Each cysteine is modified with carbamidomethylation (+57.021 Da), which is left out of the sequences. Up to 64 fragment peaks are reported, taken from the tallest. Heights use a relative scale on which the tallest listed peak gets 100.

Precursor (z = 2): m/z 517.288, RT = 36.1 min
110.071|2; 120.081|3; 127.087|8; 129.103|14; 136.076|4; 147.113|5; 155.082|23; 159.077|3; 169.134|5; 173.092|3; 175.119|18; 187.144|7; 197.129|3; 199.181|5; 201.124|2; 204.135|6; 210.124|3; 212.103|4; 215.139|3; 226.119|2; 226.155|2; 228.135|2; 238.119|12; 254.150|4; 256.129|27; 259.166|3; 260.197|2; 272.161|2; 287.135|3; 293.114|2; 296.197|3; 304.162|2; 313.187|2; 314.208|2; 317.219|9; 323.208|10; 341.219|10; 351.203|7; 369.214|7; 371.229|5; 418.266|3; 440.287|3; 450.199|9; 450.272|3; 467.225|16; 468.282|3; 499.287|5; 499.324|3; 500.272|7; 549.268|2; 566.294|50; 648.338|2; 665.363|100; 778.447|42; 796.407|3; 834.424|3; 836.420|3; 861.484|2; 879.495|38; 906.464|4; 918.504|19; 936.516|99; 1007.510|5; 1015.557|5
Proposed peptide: PGTIVVYER (very strong, 99%)
Modifications: none | Formula: C47H76N12O14 | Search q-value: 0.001 | Measured neutral mass: 1032.561 Da | Specificity: one end was not made by the enzyme | Order taken from the database: none
Ion assignments: a2 (127.087); imm Y (136.076); b2 (155.082); int GT (159.077); y1 (175.119); int TI-CO (187.144); int TI-H2O (197.129); int TI (215.139); a3 (228.135); b3-H2O (238.119); int GTI-H2O (254.150); b3 (256.129); int GTI (272.161); y2-NH3 (287.135); int YE (293.114); int TIV-H2O (296.197); y2 (304.162); int TIV (314.208); a4 (341.219); b4-H2O (351.203); b4 (369.214); int GTIV (371.229); a5 (440.287); y3-NH3 (450.199); b5-H2O (450.272); y3 (467.225); b5 (468.282); y4-NH3 (549.268); y4 (566.294); y5-NH3 (648.338); y5 (665.363); y6 (778.447); y7-H2O (861.484); y7 (879.495); y8-H2O (918.504); y8 (936.516)

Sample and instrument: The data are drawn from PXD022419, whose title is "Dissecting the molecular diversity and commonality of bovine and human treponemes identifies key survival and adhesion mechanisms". Conditions of this sample: organism: Treponema phagedenis; material: cell pellet. Proteolytic enzyme: trypsin. Source instrument: Q Exactive.